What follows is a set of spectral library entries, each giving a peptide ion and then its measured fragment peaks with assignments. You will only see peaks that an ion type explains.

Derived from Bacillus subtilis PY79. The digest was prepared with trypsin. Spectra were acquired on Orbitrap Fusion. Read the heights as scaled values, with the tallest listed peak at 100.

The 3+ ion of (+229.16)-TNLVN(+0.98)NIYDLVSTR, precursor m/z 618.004
136.08 22 Imm-Y
175.12 12 y1
189.09 2 internal ST
201.12 6 internal DL-CO
202.08 3 internal N(+0.98)N-CO
229.12 4 internal DL
230.08 18 internal N(+0.98)N
230.17 38 whole tag
251.10 2 internal YD-CO
259.14 4 y2-NH3
276.17 3 y2
279.10 7 internal YD
328.19 2 internal LVN(+0.98)
329.15 2 internal VN(+0.98)N
331.22 7 b1
343.16 2 internal N(+0.98)NI
346.17 9 y3-NH3
363.20 16 y3
392.18 10 internal IYD
417.27 4 a2
444.26 1 y4-H2O
445.26 55 b2
462.27 20 y4
530.35 37 a3
557.35 2 y5-H2O
558.35 100 b3
575.35 50 y5
629.42 11 a4
657.42 62 b4
672.37 2 y6-H2O
673.36 2 y6-NH3
690.38 49 y6
772.44 28 b5
835.43 4 y7-H2O
853.44 63 y7
858.49 8 a6
868.48 3 b6-H2O
869.47 10 b6-NH3
886.49 59 b6
966.53 12 y8
971.57 2 a7
999.57 10 b7
1063.55 2 y9-NH3
1080.57 5 y9
1178.57 4 y10-NH3
1195.60 13 y10
1260.63 1 b9-NH3
1277.66 4 b9
Confidence: 0.99

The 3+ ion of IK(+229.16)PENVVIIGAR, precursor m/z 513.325
158.09 9 y1-NH3
175.12 21 y1
185.17 6 internal VI-CO
186.12 9 internal NV-CO
199.11 30 internal PE-CO
199.14 3 internal VV
213.16 8 internal VI
214.12 7 internal NV
226.08 2 internal EN-H2O
227.10 33 internal PE
230.17 78 whole tag
242.15 2 internal IGA
244.09 5 internal EN
286.15 17 y3-NH3
303.18 18 y3
313.19 8 internal NVV
325.15 2 internal ENV-H2O
341.15 45 internal PEN
343.16 3 internal ENV
397.74 2 b5-NH3++
399.24 18 y4-NH3
416.26 35 y4
426.27 3 internal NVVI
440.22 15 internal PENV
443.36 5 a2
454.32 6 b2-NH3
471.35 63 b2
529.35 73 y5
539.28 3 internal PENVV
628.42 100 y6
638.40 3 b10-NH3++
697.45 6 b4
698.41 13 internal K(+229.16)PEN
727.49 27 y7
794.46 4 b5-NH3
811.49 19 b5
824.50 6 y8-NH3
841.53 62 y8
882.56 4 a6
910.56 13 b6
952.56 7 y9-H2O
953.55 7 y9-NH3
970.57 38 y9
1067.62 10 y10
1424.88 4 y11
Confidence: 0.99